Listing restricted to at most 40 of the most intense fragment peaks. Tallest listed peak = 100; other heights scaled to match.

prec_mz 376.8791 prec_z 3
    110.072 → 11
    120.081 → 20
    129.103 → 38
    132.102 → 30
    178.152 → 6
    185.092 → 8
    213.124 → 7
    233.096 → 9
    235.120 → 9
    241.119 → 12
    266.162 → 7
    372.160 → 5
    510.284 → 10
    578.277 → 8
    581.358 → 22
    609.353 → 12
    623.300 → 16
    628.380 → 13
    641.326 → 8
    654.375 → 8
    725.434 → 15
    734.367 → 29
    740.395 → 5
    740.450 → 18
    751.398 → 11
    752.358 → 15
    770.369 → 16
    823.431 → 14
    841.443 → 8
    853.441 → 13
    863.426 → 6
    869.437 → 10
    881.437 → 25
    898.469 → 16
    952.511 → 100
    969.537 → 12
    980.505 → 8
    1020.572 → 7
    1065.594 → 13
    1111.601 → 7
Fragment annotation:
* 110.07 = immonium H
* 120.08 = immonium F
* 132.10 = y1
* 241.12 = b2-NH3
* 372.16 = b3-NH3
* 510.28 = internal PHKF
* 609.35 = internal PHKFV
* 623.30 = b5
* 734.37 = b6-NH3
* 740.45 = y6
* 751.40 = b6
* 881.44 = b7-NH3
* 898.47 = b7
* 980.51 = b8-NH3
Shortlist:
1. KEMPHKFVI (prob. 99%)
PTMs: none; Calculated monoisotopic mass: 1127.6161 Da; Intensity explained: 37%; Bonds covered: 5 of 8; From protein: Regulator of MON1-CCZ1 complex (RMC1, Q96DM3); Residues: 472-480; Organism: Homo sapiens; Precursor neutral mass: 1127.615 Da

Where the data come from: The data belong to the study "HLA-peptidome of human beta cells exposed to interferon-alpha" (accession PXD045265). This sample is of Homo sapiens origin. Sample details: strain: ECN90 beta-cell line; material: pancreatic beta cells; treatment: interferon-alpha; fraction: even HPLC fractions pool. Digestion enzyme: none used. Measurements were performed with Q Exactive HF as the instrument.